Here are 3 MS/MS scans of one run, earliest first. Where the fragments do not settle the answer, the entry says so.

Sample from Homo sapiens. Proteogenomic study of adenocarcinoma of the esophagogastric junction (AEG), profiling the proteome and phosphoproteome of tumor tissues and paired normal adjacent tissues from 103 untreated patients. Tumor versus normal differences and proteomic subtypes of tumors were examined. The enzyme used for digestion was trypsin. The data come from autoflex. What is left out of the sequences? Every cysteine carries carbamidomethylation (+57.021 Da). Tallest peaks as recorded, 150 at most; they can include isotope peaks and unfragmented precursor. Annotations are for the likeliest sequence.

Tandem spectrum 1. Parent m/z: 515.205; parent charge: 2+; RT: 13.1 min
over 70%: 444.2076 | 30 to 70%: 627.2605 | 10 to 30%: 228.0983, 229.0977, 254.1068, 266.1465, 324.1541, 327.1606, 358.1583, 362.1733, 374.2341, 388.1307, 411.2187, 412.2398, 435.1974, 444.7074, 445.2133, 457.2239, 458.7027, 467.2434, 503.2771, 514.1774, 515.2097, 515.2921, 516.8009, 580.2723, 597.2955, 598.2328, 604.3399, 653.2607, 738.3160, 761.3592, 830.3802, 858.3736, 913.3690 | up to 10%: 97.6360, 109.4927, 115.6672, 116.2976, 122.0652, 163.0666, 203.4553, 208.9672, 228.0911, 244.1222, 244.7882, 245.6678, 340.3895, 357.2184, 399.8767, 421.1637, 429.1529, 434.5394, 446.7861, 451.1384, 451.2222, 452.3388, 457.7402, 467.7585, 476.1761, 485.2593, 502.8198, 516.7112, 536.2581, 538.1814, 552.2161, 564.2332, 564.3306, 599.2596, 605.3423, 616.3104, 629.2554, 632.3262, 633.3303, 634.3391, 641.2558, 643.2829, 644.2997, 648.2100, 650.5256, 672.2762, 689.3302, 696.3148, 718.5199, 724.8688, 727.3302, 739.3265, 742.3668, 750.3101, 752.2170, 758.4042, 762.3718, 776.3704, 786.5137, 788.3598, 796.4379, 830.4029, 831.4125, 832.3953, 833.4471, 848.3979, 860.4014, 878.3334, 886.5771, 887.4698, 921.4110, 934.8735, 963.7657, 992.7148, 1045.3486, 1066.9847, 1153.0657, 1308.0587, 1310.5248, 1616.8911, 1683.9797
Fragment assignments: 374.2341: y3, 503.2771: y4, 632.3262: y5, 761.3592: y6, 848.3979: y7, 244.1222: y2-NH3, 357.2184: y3-NH3, 485.2593: y4-H2O, 830.3802: y7-H2O, 429.1529: b4-H3PO4, 633.3303: y5 13C
Suggested sequence: T[Phospho]SEEELNK, probability 55% / TS[Phospho]EEELNK, probability 35%
The doubt is over which residue is modified.
Protein's organism: Homo sapiens; Neutral mass: 1028.395 Da

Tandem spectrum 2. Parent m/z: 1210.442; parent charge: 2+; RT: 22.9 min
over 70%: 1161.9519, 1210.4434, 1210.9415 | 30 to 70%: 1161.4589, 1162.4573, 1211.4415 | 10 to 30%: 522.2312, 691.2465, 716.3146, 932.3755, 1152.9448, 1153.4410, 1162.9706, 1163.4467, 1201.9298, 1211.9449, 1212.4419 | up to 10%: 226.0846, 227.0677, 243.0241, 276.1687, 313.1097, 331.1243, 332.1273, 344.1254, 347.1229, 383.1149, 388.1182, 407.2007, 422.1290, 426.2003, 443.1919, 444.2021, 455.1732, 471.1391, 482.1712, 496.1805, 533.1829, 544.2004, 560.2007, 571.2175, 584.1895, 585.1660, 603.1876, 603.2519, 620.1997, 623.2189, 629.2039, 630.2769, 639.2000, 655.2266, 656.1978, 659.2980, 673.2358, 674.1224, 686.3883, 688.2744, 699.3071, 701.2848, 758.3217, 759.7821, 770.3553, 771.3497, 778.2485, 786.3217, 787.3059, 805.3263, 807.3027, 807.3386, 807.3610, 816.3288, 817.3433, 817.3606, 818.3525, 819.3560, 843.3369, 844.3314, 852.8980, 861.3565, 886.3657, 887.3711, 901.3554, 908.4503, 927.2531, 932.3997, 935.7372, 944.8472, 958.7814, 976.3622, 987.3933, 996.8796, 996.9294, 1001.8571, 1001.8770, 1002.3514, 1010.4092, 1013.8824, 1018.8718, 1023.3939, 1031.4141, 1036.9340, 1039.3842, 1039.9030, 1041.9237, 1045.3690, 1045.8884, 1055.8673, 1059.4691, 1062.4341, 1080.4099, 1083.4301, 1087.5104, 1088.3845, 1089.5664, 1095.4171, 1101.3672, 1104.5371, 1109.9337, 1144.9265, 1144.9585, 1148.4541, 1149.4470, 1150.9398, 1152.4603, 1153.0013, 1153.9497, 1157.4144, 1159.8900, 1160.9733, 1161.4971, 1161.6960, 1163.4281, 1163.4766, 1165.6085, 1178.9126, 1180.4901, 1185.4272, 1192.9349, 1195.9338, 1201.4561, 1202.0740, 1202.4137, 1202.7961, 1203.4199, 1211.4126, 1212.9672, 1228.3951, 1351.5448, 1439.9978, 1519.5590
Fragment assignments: 276.1687: y2, 407.2007: y3, 522.2312: y4, 659.2980: y5, 716.3146: y6, 817.3606: y7, 932.3997: y8, 1148.4541: y10, 1001.8770: y18²⁺, 1045.3690: y19²⁺, 331.1243: b3, 533.1829: b5, 691.2465: b7, 861.3565: b9, 759.7821: y14-H3PO4²⁺, 816.3288: y15-H3PO4²⁺, 1039.9030: y20-H3PO4²⁺, 1080.4099: y20-NH3²⁺, 1144.9265: y21-NH3²⁺, 226.0846: b2-H2O, 227.0677: b2-NH3, 313.1097: b3-H2O, 603.1876: b6-NH3, 673.2358: b7-H2O, 786.3217: b8-H2O, 787.3059: b8-NH3, 843.3369: b9-H2O, 1161.4589: precursor-H3PO4²⁺, 1201.4561: precursor-H2O²⁺, 1201.9298: precursor-NH3²⁺, 1210.4434: precursor²⁺, 1161.9519: precursor-H3PO4²⁺ 13C, 1162.4573: precursor-H3PO4²⁺ 13C2, 1210.9415: precursor²⁺ 13C, 1211.4415: precursor²⁺ 13C2, 1211.9449: precursor²⁺ 13C3
Suggested sequence: NESSDSALGDS[Phospho]ESEDTGHDMTR, probability 90% / NESSDSALGDSES[Phospho]EDTGHDMTR, probability 10%
The doubt is over which residue is modified.
Backbone bonds with an ion: 13 of 21; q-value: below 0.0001; Protein's organism: Homo sapiens; Neutral mass: 2418.869 Da

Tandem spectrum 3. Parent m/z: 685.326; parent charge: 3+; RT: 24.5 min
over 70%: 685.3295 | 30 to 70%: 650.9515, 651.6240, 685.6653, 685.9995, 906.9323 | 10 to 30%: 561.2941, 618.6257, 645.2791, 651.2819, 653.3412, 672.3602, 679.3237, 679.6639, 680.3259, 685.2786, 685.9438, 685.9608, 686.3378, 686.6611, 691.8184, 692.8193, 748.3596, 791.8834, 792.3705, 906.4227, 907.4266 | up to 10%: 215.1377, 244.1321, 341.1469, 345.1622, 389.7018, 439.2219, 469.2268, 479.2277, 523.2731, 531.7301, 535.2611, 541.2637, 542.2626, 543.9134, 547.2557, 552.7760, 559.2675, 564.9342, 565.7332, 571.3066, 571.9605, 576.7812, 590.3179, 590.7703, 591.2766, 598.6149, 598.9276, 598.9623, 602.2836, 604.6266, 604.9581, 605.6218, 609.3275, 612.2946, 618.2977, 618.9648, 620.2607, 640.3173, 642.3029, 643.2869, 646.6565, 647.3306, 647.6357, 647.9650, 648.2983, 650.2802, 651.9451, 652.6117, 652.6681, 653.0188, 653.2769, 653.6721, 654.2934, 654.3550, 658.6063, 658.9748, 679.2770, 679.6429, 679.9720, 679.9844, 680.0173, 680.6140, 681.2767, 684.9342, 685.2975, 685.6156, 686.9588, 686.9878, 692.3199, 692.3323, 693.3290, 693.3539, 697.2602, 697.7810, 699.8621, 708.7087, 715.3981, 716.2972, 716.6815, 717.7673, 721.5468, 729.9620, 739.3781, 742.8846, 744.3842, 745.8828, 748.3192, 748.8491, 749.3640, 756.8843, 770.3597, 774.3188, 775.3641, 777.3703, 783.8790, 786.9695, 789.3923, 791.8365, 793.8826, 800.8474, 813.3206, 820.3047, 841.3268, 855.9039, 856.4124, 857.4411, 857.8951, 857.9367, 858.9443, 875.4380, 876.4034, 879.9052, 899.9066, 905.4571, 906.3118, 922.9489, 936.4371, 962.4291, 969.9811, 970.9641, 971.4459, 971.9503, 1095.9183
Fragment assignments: 523.2731: y4, 389.7018: y7²⁺, 875.4380: y8, 643.2869: y11²⁺, 691.8184: y12²⁺, 748.3596: y13²⁺, 791.8834: y14²⁺, 855.9039: y15²⁺, 906.4227: y16²⁺, 970.9641: y17²⁺, 647.6357: y17³⁺, 559.2675: b5, 672.3602: b6, 857.4411: y8-H2O, 590.7703: y10-H2O²⁺, 742.8846: y14-H3PO4²⁺, 962.4291: y17-NH3²⁺, 541.2637: b5-H2O, 654.3550: b6-H2O, 215.1377: a2, 652.6681: precursor-H3PO4³⁺, 679.3237: precursor-H2O³⁺, 679.6429: precursor-NH3³⁺, 685.3295: precursor³⁺, 542.2626: b5-H2O 13C, 591.2766: y10-H2O²⁺ 13C, 647.9650: y17³⁺ 13C, 648.2983: y17³⁺ 13C2, 679.6639: precursor-H2O³⁺ 13C, 679.9720: precursor-NH3³⁺ 13C, 685.6653: precursor³⁺ 13C, 685.9995: precursor³⁺ 13C2, 686.3378: precursor³⁺ 13C3, 692.3199: y12²⁺ 13C, 856.4124: y15²⁺ 13C, 906.9323: y16²⁺ 13C, 907.4266: y16²⁺ 13C2
Suggested sequence: LETQSLPSRS[Phospho]PPGTPNHR, probability 75% / LETQSLPS[Phospho]RSPPGTPNHR, probability 20%
The doubt is over which residue is modified.
Protein's organism: Homo sapiens; Neutral mass: 2052.956 Da